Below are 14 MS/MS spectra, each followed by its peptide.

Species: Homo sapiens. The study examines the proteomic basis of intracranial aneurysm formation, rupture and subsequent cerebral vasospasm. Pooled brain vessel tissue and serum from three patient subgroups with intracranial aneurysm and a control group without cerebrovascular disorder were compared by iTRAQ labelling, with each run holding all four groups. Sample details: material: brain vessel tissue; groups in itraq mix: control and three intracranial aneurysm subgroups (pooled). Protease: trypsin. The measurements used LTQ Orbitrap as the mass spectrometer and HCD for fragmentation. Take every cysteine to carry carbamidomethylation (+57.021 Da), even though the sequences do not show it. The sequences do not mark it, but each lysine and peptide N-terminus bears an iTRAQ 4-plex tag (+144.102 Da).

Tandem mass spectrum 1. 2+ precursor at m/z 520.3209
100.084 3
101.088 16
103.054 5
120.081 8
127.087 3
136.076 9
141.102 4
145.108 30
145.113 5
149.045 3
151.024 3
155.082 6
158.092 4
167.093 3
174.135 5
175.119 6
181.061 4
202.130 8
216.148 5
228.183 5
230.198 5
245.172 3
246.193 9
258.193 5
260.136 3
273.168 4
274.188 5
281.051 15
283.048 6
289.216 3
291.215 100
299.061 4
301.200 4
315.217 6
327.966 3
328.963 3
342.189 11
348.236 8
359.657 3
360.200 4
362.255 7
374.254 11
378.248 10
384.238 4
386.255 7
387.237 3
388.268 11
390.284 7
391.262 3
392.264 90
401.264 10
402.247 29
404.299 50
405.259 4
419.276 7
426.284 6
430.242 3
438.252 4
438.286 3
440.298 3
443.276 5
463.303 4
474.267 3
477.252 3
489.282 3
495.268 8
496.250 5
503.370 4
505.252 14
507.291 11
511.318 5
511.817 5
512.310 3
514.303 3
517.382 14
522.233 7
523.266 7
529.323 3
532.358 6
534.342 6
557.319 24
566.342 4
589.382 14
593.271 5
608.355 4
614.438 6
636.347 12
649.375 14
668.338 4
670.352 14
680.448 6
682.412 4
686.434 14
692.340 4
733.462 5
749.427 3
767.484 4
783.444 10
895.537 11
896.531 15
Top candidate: GASYILK (confidence 0.99)
Theoretical neutral mass: 1038.6317 Da
Peak identities: 136.08 imm(Y), 145.11 cleaved tag, 174.14 a1, 202.13 b1, 245.17 a2, 273.17 b2, 274.19 y1-NH3, 291.22 y1, 342.19 b3-H2O, 360.20 b3, 384.24 y5++, 404.30 y2, 495.27 a4, 505.25 b4-H2O, 511.32 prec-H2O++, 511.82 prec-NH3++, 517.38 y3, 523.27 b4, 608.36 a5, 636.35 b5, 680.45 y4, 749.43 b6, 767.48 y5

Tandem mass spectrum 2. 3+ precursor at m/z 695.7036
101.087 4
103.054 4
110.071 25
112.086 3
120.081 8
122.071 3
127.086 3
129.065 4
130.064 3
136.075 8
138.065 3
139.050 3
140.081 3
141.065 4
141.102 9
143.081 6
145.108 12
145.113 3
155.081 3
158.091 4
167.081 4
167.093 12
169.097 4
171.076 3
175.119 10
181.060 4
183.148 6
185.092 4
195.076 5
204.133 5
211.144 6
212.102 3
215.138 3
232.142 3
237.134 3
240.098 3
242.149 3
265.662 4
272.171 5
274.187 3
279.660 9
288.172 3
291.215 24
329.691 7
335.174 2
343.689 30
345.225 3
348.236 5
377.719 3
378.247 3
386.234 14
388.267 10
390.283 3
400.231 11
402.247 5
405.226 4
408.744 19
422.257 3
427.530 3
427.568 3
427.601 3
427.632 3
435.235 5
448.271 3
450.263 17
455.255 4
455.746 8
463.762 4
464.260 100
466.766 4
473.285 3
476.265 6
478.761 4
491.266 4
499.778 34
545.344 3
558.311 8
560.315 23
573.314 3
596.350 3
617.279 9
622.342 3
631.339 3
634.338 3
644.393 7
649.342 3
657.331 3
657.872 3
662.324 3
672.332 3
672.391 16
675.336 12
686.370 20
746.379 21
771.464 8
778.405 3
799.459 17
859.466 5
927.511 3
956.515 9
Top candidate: RQEQIQAMPLADSQAVR (confidence 0.99)
Theoretical neutral mass: 2084.0919 Da
Peak identities: 112.09 imm(R-NH3), 145.11 cleaved tag, 158.09 y1-NH3, 175.12 y1, 183.15 int(PL-CO), 211.14 int(PL), 215.14 b2++, 242.15 int(QI), 274.19 y2, 279.66 b3++, 335.17 b4-NH3++, 343.69 b4++, 345.23 y3, 400.23 b5++, 455.26 b6-H2O++, 455.75 b6-NH3++, 464.26 b6++, 473.29 y4, 478.76 y9++, 491.27 b7-NH3++, 499.78 b7++, 558.31 b3, 560.32 y5, 657.33 y6-H2O, 675.34 y6, 686.37 b4, 746.38 y7, 771.46 a5, 799.46 b5, 859.47 y8, 927.51 b6, 956.52 y9

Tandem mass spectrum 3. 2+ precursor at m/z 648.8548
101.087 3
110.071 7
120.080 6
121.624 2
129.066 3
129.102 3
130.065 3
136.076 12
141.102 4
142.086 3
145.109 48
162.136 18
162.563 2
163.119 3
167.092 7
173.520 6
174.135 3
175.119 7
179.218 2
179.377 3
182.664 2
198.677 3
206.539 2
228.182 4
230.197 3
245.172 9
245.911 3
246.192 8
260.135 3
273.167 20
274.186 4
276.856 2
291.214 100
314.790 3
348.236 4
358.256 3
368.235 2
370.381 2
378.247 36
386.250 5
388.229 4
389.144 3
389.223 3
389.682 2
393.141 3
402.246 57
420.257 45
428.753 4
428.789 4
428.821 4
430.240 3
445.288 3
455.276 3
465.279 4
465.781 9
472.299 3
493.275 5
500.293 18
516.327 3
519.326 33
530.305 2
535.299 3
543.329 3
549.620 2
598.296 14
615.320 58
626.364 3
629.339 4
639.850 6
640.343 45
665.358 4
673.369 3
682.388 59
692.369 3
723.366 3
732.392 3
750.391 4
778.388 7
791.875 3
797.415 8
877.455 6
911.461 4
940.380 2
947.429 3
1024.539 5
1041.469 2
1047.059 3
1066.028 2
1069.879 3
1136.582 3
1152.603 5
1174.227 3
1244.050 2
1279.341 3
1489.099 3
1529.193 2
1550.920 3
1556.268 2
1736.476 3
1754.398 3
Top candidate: QINDYVEK (confidence 0.99)
Theoretical neutral mass: 1295.6965 Da
Peak identities: 136.08 imm(Y), 145.11 cleaved tag, 245.17 a1, 273.17 b1, 274.19 y1-NH3, 291.21 y1, 358.26 a2, 386.25 b2, 393.14 int(NDY), 402.25 y2-H2O, 420.26 y2, 472.30 a3, 500.29 b3, 519.33 y3, 598.30 b4-NH3, 615.32 b4, 639.85 prec-H2O++, 640.34 prec-NH3++, 665.36 y4-NH3, 682.39 y4, 750.39 a5, 778.39 b5, 797.42 y5, 877.46 b6, 911.46 y6, 1024.54 y7

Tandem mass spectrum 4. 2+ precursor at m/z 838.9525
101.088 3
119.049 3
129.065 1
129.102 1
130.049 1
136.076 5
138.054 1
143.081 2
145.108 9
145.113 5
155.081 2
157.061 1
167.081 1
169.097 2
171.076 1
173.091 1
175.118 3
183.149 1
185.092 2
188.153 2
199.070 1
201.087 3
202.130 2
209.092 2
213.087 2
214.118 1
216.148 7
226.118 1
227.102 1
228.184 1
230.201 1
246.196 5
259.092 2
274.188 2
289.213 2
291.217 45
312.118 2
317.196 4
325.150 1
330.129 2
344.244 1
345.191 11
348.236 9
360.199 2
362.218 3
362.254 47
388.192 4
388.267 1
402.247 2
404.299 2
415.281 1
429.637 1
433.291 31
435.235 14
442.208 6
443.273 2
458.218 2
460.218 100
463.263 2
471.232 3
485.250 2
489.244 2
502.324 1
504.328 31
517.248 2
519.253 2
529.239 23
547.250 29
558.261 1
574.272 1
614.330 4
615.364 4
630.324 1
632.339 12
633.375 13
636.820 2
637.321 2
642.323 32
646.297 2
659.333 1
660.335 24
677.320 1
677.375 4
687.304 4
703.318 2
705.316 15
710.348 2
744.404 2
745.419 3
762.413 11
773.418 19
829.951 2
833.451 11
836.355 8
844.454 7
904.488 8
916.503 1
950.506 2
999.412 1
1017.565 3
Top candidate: AEDSLLAAEEAAAK (confidence 0.99)
Theoretical neutral mass: 1675.8872 Da
Peak identities: 143.08 int(AA), 173.09 int(AE-CO), 188.15 a1, 201.09 int(AE), 214.12 int(AAA), 216.15 b1, 259.09 int(EE), 274.19 y1-NH3, 291.22 y1, 312.12 int(AEE-H2O), 317.20 a2, 330.13 int(AEE), 344.24 y2-H2O, 345.19 b2, 362.25 y2, 415.28 y3-H2O, 433.29 y3, 442.21 b3-H2O, 460.22 b3, 504.33 y4, 519.25 a4, 529.24 b4-H2O, 547.25 b4, 615.36 y5-H2O, 632.34 a5, 633.38 y5, 642.32 b5-H2O, 660.34 b5, 744.40 y6-H2O, 745.42 a6, 762.41 y6, 773.42 b6, 829.95 prec-H2O++, 833.45 y7, 844.45 b7, 904.49 y8, 1017.57 y9

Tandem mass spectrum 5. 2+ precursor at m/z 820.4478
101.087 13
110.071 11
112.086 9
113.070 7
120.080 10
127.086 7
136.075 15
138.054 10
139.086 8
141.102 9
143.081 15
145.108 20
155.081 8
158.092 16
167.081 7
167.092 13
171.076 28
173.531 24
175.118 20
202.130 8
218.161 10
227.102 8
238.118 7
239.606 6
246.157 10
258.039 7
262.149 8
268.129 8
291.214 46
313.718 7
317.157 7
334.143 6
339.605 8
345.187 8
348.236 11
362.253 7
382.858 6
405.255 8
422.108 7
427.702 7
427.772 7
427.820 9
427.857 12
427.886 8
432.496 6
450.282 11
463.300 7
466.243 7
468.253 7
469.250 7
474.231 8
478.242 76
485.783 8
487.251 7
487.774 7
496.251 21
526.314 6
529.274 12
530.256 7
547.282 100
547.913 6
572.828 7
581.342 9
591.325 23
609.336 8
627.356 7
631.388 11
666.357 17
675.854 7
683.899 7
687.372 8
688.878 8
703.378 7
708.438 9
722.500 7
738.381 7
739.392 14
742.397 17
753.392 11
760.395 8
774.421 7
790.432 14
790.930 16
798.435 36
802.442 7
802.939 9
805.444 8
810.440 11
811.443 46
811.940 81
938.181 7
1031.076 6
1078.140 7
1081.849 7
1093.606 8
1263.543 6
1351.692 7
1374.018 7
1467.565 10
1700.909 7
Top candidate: TYSLGSALRPSTSR (confidence 0.99)
Theoretical neutral mass: 1638.8811 Da
Peak identities: 112.09 imm(R-NH3), 136.08 imm(Y), 145.11 cleaved tag, 158.09 y1-NH3, 175.12 y1, 218.16 a1, 246.16 b1, 262.15 y2, 345.19 y3-H2O, 468.25 a3, 478.24 b3-H2O, 487.77 y9++, 496.25 b3, 529.27 y5-H2O, 530.26 y5-NH3, 547.28 y5, 572.83 y11++, 581.34 a4, 591.33 b4-H2O, 609.34 b4, 666.36 b5, 688.88 y13-H2O++, 703.38 y6, 753.39 b6, 811.44 prec-H2O++, 811.94 prec-NH3++, 1093.61 b9

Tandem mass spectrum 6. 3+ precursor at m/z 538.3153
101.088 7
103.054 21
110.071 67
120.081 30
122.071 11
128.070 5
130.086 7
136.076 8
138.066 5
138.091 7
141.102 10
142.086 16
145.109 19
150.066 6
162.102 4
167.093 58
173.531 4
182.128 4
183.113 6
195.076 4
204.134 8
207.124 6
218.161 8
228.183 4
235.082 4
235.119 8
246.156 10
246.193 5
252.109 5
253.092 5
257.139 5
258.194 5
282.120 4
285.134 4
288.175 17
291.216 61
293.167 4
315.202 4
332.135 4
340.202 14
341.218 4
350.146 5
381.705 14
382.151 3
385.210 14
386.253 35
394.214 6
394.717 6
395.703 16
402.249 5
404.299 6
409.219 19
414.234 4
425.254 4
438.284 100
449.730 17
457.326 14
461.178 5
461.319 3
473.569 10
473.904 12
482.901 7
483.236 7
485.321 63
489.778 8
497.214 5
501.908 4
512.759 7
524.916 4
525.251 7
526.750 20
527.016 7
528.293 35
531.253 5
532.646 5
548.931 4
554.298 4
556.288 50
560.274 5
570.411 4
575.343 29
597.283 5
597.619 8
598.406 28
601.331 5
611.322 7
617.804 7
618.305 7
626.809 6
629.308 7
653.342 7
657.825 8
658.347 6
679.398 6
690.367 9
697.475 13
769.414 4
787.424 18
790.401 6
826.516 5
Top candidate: IQVLVEPDHFK (confidence 0.99)
Theoretical neutral mass: 1611.9228 Da
Peak identities: 110.07 imm(H), 120.08 imm(F), 145.11 cleaved tag, 253.09 int(DH), 257.14 int(HF-CO), 258.19 b1, 285.13 int(HF), 288.18 y3++, 291.22 y1, 341.22 int(QVL), 350.15 int(PDH), 385.21 y5-H2O++, 386.25 b2, 394.21 y5++, 438.28 y2, 449.73 y6-H2O++, 457.33 a3, 485.32 b3, 497.21 int(PDHF), 532.65 prec-NH3+++, 570.41 a4, 575.34 y3, 598.41 b4, 690.37 y4, 697.48 b5, 769.41 y5-H2O, 787.42 y5, 826.52 b6

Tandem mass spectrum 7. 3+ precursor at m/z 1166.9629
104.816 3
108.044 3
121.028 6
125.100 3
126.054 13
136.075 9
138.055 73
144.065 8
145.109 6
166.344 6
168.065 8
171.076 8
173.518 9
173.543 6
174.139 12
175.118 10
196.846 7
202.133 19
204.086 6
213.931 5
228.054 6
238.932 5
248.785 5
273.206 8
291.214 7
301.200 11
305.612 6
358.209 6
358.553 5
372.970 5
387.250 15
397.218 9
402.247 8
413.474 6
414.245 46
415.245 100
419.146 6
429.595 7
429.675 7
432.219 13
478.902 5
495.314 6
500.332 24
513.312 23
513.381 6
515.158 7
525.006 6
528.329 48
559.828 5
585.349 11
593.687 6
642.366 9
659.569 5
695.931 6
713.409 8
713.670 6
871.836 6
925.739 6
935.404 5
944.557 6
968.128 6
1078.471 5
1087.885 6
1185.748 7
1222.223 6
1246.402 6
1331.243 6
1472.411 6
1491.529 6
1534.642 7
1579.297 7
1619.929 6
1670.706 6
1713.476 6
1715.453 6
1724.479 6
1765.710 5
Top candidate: GVNIGGAGSYIYEKPLAEGPQVTGPIEVPAAR (confidence 0.90)
Theoretical neutral mass: 3497.8762 Da
Peak identities: 136.08 imm(Y), 145.11 cleaved tag, 174.14 a1, 175.12 y1, 202.13 b1, 273.21 a2, 301.20 b2, 387.25 a3, 397.22 y4-NH3, 402.25 int(EK), 414.25 y4, 415.25 b3, 500.33 a4, 513.31 y5, 528.33 b4, 585.35 b5, 642.37 b6, 713.41 b7

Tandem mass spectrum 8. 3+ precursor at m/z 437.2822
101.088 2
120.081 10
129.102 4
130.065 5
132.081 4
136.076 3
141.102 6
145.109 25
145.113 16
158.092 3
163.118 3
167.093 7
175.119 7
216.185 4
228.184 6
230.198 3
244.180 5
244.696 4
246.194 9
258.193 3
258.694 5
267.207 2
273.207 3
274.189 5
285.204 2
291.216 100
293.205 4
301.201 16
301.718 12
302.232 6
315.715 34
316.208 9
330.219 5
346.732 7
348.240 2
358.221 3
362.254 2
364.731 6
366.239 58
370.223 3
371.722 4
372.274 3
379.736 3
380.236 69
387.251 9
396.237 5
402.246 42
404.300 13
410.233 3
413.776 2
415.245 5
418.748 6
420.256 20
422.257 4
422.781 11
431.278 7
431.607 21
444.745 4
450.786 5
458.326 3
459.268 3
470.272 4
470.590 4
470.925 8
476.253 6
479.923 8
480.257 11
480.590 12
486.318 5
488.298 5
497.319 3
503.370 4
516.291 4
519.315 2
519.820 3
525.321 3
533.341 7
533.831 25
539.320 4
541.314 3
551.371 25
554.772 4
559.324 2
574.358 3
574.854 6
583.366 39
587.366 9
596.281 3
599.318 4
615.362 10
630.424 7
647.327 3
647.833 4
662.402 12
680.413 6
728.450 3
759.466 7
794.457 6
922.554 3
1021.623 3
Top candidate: VKNELFK (confidence 0.85); VKNEFLK (confidence 0.05)
Theoretical neutral mass: 1308.8131 Da
Peak identities (top candidate): 120.08 imm(F), 145.11 cleaved tag, 216.19 a1, 244.18 b1, 258.69 b2++, 273.21 y1-H2O, 274.19 y1-NH3, 291.22 y1, 315.72 b3++, 371.72 b4-NH3++, 380.24 b4++, 431.28 prec-H2O+++, 431.61 prec-NH3+++, 516.29 int(KNE), 525.32 y6-NH3++, 533.83 y6++, 551.37 y3, 630.42 b3, 662.40 y4-H2O, 680.41 y4, 759.47 b4, 794.46 y5

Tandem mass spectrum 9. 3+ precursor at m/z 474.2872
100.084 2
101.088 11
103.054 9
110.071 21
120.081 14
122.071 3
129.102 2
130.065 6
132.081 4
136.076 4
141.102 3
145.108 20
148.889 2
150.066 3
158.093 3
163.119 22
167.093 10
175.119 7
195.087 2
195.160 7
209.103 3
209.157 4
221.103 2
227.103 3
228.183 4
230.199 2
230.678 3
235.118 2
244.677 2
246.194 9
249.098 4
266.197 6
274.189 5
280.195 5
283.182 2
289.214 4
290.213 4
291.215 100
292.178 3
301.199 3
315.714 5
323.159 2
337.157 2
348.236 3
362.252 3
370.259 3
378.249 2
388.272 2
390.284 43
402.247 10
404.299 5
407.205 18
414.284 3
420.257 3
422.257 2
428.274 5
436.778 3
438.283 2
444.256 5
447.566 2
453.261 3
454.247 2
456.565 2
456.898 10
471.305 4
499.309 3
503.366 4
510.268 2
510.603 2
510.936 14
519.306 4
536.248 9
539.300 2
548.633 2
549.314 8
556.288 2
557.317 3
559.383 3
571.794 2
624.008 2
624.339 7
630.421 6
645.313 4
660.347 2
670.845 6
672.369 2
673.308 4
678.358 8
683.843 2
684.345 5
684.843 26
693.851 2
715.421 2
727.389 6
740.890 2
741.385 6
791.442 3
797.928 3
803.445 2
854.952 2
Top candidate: KAAALEFLNR (confidence 0.90)
Theoretical neutral mass: 1419.8442 Da
Peak identities: 120.08 imm(F), 145.11 cleaved tag, 158.09 y1-NH3, 175.12 y1, 209.16 b1++, 244.68 b2++, 280.20 b3++, 315.71 b4++, 402.25 y3, 436.78 b6++, 549.31 y4, 559.38 b3, 630.42 b4, 660.35 y5-H2O, 678.36 y5, 791.44 y6

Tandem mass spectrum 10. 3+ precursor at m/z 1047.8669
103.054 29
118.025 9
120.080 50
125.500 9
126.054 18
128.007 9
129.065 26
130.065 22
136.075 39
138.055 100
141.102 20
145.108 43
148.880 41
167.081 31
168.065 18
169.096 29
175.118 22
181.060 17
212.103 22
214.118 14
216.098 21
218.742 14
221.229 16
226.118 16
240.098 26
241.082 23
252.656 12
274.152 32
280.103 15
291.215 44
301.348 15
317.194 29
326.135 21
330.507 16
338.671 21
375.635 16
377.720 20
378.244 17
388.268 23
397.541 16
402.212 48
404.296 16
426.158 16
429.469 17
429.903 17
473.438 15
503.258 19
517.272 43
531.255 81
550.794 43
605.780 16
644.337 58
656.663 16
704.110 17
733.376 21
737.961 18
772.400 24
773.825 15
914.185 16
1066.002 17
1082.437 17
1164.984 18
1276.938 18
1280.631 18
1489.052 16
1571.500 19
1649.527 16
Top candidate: EQELQQTLQQEQSVLDQLRGEAEAAR (confidence 0.90)
Theoretical neutral mass: 3140.5820 Da
Peak identities: 145.11 cleaved tag, 175.12 y1, 274.15 b1, 317.19 y3, 402.21 b2, 503.26 a3, 517.27 y5, 531.26 b3, 550.79 y10++, 644.34 b4, 772.40 b5

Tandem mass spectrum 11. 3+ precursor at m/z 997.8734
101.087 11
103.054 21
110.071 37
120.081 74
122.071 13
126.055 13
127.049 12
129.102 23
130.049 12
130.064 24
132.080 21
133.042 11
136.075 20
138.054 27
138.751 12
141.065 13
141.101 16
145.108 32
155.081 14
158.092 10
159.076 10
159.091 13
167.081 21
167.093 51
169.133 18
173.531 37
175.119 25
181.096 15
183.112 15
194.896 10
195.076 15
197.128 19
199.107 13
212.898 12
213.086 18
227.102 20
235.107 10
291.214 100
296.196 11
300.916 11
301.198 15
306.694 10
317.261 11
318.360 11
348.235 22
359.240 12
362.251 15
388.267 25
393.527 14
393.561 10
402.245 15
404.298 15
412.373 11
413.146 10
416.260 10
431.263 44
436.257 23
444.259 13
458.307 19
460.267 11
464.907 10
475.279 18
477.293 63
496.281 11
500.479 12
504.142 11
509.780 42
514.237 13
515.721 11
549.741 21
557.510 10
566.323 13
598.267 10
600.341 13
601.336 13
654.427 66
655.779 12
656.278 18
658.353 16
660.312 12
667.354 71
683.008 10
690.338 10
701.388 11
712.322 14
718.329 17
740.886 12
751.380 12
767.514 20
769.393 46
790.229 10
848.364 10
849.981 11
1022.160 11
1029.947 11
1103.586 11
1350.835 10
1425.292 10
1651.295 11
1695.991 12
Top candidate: KTFSHELSDFGLESTAGEIPVVAIR (confidence 0.90)
Theoretical neutral mass: 2990.5957 Da
Peak identities: 110.07 imm(H), 120.08 imm(F), 145.11 cleaved tag, 158.09 y1-NH3, 175.12 y1, 296.20 int(PVV), 359.24 y3, 436.26 b5-H2O++, 458.31 y4, 477.29 y9++, 509.78 b6++, 566.32 b7++, 654.43 y6, 658.35 b9-H2O++, 667.35 b9++, 740.89 b10++, 767.51 y7, 769.39 b11++

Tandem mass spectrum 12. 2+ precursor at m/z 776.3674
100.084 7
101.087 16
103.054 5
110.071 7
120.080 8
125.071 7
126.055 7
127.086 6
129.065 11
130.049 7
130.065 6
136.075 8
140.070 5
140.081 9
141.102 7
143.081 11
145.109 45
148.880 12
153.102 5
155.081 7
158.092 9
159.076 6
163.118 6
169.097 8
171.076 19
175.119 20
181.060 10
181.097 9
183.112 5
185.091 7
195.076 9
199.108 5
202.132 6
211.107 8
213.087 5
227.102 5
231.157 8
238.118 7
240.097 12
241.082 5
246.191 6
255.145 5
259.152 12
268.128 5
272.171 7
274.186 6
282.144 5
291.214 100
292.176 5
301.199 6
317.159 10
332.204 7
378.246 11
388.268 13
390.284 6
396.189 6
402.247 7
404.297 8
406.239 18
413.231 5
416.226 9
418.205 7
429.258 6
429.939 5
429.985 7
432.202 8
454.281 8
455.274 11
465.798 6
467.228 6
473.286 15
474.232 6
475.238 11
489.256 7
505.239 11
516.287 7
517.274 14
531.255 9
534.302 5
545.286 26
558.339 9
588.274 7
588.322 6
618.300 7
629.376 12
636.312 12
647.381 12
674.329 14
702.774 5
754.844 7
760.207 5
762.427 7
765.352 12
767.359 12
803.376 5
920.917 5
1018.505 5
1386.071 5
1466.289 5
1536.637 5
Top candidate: NTPEYEELCPR (confidence 0.99)
Theoretical neutral mass: 1550.7157 Da
Peak identities: 136.08 imm(Y), 145.11 cleaved tag, 158.09 y1-NH3, 175.12 y1, 231.16 a1, 255.15 y2-NH3, 259.15 b1, 272.17 y2, 332.20 a2, 429.26 a3, 432.20 y3, 545.29 y4, 674.33 y5, 767.36 prec-H2O++, 803.38 y6

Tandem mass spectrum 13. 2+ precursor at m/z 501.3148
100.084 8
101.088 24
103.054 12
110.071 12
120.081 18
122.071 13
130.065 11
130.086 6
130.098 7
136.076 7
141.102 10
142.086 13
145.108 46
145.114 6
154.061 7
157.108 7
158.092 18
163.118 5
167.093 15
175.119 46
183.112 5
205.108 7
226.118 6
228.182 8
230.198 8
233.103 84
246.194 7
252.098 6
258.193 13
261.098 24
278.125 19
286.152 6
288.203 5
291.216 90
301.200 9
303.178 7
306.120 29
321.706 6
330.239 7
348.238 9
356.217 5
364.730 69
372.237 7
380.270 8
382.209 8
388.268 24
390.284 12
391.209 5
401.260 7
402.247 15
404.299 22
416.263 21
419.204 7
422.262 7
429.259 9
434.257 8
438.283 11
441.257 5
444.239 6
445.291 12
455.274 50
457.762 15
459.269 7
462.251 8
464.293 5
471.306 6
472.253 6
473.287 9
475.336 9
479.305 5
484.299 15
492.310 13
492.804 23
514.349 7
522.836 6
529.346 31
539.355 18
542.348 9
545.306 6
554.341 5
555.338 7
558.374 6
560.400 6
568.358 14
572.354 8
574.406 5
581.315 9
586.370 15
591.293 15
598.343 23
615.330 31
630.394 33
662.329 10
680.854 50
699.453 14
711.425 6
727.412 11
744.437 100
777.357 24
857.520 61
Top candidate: LNTLLQR (confidence 0.98)
Theoretical neutral mass: 1000.6151 Da
Peak identities: 145.11 cleaved tag, 157.11 y1-H2O, 158.09 y1-NH3, 175.12 y1, 230.20 a1, 258.19 b1, 286.15 y2-NH3, 303.18 y2, 372.24 b2, 416.26 y3, 445.29 a3, 455.27 b3-H2O, 473.29 b3, 492.31 prec-H2O++, 492.80 prec-NH3++, 529.35 y4, 558.37 a4, 568.36 b4-H2O, 586.37 b4, 630.39 y5, 699.45 b5, 727.41 y6-NH3, 744.44 y6

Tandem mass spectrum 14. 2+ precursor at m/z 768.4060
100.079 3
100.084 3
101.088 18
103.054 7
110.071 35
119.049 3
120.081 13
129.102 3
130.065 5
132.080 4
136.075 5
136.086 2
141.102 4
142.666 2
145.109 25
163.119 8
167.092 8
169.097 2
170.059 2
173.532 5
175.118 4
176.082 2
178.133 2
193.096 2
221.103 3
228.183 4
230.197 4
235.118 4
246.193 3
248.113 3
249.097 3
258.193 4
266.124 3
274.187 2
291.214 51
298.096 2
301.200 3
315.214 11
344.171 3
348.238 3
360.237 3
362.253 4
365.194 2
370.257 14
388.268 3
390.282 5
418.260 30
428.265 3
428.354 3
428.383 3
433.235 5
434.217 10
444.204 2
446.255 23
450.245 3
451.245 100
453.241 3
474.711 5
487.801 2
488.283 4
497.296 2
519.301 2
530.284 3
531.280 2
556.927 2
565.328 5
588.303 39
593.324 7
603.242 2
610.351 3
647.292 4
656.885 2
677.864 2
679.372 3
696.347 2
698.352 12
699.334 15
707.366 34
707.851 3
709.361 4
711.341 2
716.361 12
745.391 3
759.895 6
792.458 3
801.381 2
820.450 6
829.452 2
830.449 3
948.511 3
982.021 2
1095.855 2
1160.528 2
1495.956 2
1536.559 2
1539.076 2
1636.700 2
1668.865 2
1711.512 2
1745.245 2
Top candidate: LGMFNIQHCK (confidence 0.99)
Theoretical neutral mass: 1534.7992 Da
Peak identities: 110.07 imm(H), 120.08 imm(F), 145.11 cleaved tag, 230.20 a1, 258.19 b1, 266.12 int(QH), 274.19 y1-NH3, 291.21 y1, 298.10 int(HC), 315.21 b2, 418.26 a3, 433.24 y2-H2O, 434.22 y2-NH3, 446.26 b3, 451.25 y2, 565.33 a4, 588.30 y3, 593.32 b4, 679.37 a5, 698.35 y4-H2O, 699.33 y4-NH3, 707.37 b5, 716.36 y4, 759.90 prec-NH3++, 792.46 a6, 820.45 b6, 829.45 y5, 948.51 b7